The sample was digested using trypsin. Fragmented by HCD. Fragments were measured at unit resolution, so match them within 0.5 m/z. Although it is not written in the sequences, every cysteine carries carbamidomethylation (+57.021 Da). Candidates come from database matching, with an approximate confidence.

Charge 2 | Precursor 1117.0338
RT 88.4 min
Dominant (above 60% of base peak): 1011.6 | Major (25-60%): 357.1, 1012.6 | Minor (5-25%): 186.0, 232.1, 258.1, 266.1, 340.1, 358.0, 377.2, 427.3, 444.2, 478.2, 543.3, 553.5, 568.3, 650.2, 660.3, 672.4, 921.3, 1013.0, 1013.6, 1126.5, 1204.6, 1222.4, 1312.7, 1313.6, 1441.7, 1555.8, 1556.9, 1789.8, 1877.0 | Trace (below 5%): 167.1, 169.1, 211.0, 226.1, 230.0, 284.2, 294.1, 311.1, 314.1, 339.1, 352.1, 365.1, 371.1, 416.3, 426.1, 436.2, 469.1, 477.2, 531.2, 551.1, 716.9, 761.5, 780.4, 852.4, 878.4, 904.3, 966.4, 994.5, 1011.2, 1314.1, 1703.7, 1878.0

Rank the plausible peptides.
CPVSSFNEWDPLEEVIVGR
Confidence in the match: 99%

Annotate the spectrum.
a2: 230.0
y2: 232.1
b2: 258.1
y3-NH3: 314.1
b3-H2O: 339.1
b3-NH3: 340.1
b3: 357.1
b3 iso1: 358.0
a4: 416.3
b4-H2O: 426.1
y4-NH3: 427.3
y4 or b4: 444.2
b5: 531.2
y5: 543.3
a6: 650.2
b6-H2O: 660.3
y6: 672.4
b8-NH3: 904.3
b8: 921.3
y9-NH3: 994.5
y9: 1011.6
y9 iso1: 1012.6
y10: 1126.5
b10: 1222.4
y11: 1312.7
y11 iso1: 1313.6
y12: 1441.7
y13: 1555.8
y13 iso1: 1556.9
y16: 1877.0
y16 iso1: 1878.0

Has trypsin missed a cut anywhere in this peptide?
Missed sites: 0.

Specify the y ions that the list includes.
y2, y5, y6, y9, y10, y11, y12, y13 and y16.

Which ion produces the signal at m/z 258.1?
Ion b2 is the peak at m/z 258.1: the first 2 residues (CP), charge 1+.